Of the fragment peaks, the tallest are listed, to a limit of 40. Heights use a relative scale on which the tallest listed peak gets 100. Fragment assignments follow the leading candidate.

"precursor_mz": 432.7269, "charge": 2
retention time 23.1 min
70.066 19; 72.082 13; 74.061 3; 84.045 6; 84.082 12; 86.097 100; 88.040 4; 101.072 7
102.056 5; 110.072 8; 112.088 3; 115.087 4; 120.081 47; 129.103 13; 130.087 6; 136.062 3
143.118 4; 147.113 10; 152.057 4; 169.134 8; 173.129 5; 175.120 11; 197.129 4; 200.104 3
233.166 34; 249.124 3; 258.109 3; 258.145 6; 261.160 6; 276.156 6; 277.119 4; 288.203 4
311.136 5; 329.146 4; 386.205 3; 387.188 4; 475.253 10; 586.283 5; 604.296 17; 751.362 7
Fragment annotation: 147.11 y1 +K | 276.16 y2 +E | 475.25 y4 +AQ | 604.30 y5 +E | 751.36 y6 +F | 261.16 b2 +LF | 129.10 y1-H2O | 130.09 y1-NH3 | 258.15 y2-H2O | 386.21 y3-H2O | 387.19 y3-NH3 | 586.28 y5-H2O | 233.17 a2 | 200.10 int. AQ | 249.12 int. FE-CO | 258.11 int. QE | 277.12 int. FE | 311.14 int. EAQ-H2O | 329.15 int. EAQ | 84.05 imm. E-H2O | 84.08 imm. K-NH3 | 86.10 imm. L/I | 101.07 imm. Q | 102.06 imm. E | 120.08 imm. F
Candidate: LFEAQEK
Confidence: firm
Modifications: none
Chemical formula: C39H61N9O13
Calculated mass: 863.4389 Da
Matched intensity: 78%
Cleavages seen: 5 of 6
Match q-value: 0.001
Order taken from the database: A4-Q5

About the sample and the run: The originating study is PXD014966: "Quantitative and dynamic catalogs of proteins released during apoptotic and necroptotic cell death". Source species: Homo sapiens. Sample conditions: time: 1 h; method: label-free. Digestion was done with trypsin. Fragmentation method: HCD.